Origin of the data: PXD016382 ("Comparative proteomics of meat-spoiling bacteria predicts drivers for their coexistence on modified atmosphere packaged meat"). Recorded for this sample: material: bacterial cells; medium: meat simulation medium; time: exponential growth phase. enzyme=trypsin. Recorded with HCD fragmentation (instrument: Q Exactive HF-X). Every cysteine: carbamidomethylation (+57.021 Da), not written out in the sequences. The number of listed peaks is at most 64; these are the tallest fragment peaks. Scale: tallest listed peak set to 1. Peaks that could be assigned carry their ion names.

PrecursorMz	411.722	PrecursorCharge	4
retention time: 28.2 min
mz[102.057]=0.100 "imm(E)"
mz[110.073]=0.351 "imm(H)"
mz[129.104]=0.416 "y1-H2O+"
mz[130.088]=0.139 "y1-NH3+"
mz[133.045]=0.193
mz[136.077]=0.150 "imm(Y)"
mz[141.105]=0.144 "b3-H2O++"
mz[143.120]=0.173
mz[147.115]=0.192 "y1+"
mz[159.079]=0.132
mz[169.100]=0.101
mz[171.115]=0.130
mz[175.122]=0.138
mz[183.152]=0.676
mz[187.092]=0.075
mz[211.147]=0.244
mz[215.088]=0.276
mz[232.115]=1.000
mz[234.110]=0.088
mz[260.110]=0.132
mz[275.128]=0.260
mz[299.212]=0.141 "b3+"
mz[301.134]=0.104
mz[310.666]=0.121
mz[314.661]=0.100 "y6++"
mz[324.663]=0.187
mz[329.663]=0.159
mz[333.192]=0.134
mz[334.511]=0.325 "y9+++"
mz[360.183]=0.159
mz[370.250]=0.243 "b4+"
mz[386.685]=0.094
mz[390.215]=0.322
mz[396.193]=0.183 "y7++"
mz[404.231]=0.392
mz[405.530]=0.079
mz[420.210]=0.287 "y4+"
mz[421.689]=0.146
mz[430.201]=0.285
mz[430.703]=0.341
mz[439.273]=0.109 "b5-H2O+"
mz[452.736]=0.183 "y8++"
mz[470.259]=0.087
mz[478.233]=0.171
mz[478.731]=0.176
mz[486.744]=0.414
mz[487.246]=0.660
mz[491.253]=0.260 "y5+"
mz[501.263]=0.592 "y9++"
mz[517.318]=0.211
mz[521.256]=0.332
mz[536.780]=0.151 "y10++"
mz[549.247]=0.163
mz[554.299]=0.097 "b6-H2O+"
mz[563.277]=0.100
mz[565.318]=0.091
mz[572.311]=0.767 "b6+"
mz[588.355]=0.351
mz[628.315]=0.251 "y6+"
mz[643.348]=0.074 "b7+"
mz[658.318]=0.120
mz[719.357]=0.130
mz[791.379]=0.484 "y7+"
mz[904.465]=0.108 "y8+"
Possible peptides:
- KAVASDAPIYHASGEK, probability 99%
Molecular formula: C72H114N20O24; Calculated mass: 1642.8315 Da; Share of listed intensity explained: 39%; Backbone bonds with an ion: 10 of 15; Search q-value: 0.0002; Residues the ladder does not order: K1-V3, S5-D6, S13-E15